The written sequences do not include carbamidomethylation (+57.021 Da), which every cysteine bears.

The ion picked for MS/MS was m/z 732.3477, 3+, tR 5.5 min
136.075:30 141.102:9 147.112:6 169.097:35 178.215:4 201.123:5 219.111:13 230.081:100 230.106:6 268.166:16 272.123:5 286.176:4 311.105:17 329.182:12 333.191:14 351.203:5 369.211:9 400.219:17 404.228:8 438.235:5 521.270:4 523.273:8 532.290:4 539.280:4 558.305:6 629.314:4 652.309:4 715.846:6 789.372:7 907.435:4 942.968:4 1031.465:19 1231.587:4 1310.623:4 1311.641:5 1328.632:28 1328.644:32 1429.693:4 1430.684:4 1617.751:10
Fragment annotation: y12 1328.644 | immonium Y 136.075 | y9 1031.465 | b2 311.105 | internal PAV 268.166 | y15 1617.751 | internal PAVT 369.211 | y5 523.273 | y7 789.372 | y1 147.112 | y12-NH3 1311.641 | y12-H2O 1310.623 | y18^2+ 942.968 | y13 M+1 1430.684 | y13 1429.693 | y11 1231.587 | y6 652.309
Proposed peptide: YM[Oxidation]PAVTSTPTVNQHETSTSK (near certain, 99%)
Elemental formula: C92H147N25O35S | Mass error: +0.0 ppm | Intensity explained: 37% | Bonds covered: 10 of 19 | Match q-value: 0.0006 | Order not shown by the fragments: Y1-M2, P3-V5, T6-S7, T10-V11, N12-Q13, T16-S19

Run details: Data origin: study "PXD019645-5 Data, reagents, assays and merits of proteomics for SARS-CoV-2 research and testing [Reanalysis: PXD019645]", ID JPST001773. Peptides were generated by digestion with trypsin. What were the spectra measured on? Orbitrap Fusion Lumos.